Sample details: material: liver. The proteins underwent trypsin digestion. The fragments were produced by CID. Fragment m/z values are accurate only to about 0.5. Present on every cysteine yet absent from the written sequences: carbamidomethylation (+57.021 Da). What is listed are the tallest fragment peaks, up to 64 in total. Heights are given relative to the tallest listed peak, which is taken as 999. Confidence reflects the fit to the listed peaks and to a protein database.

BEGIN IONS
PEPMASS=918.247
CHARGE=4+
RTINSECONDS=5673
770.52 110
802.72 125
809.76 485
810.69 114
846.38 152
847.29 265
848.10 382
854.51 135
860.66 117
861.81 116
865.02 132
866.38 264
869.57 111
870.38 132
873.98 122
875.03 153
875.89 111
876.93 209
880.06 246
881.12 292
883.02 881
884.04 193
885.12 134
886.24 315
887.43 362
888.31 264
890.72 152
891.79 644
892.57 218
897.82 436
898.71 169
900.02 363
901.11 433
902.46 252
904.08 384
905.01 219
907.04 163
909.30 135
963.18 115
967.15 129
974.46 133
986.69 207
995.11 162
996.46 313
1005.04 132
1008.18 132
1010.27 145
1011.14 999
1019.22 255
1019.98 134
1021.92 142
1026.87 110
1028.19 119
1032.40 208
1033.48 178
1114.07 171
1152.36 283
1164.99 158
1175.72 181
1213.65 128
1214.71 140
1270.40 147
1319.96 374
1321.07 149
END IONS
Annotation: -
Suggested sequence: unassigned